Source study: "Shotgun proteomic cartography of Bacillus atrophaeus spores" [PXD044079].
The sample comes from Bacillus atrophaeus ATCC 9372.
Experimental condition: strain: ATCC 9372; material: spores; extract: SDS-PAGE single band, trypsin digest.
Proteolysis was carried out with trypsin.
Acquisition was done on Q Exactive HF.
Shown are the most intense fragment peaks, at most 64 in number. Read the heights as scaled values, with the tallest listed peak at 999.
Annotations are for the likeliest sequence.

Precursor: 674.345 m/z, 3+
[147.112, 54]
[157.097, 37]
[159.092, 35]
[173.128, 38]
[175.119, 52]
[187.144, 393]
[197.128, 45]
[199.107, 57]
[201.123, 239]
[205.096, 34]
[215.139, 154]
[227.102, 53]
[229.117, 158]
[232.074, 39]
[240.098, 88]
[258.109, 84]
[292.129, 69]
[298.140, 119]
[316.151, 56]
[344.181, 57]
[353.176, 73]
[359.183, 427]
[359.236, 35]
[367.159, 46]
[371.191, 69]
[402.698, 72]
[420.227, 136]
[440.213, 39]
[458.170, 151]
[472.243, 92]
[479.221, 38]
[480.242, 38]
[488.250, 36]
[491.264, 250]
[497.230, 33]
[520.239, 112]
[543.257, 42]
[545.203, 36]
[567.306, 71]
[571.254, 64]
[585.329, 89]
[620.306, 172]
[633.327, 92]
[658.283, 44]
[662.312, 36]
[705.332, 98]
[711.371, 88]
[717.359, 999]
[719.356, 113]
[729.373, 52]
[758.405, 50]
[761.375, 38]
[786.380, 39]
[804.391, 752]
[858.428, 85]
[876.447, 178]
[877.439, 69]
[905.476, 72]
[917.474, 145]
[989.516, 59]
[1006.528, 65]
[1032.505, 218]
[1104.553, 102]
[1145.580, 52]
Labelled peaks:
y1 +K	147.11
y3 +C(cam)I	420.23
y4 +A	491.26
y5 +E	620.31
y6 +P	717.36
y6++	359.18
y7 +S	804.39
y7++	402.70
y8 +I	917.47
y9 +D	1032.51
y10 +L	1145.58
b2 +TI	215.14
b3 +E	344.18
b4 +Q	472.24
b5 +L	585.33
b7 +SG	729.37
b8 +F	876.45
b10 +LD	1104.55
y7-H2O	786.38
b2-H2O	197.13
b7-H2O	711.37
b8-H2O	858.43
a2	187.14
internal LS-CO	173.13
internal PE-CO	199.11
internal LS	201.12
internal GF	205.10
internal PE	227.10
internal LD	229.12
internal AC(cam)	232.07
internal EQ-H2O	240.10
internal EQ	258.11
internal SGF	292.13
internal PEA	298.14
internal DIS	316.15
internal IEQ	371.19
internal PEAC(cam)	458.17
internal PEAC(cam)I	571.25
Match: TIEQLSGFLDISPEAC(cam)IK
Probability: 99%
Formula: C89H145N21O30S
Monoisotopic mass: 2020.0187 Da
Share of listed intensity explained: 80%
Bonds covered: 14 of 17
Source protein: Proline--tRNA ligase (proS, A0ABN3Z888)
Neutral mass: 2020.013 Da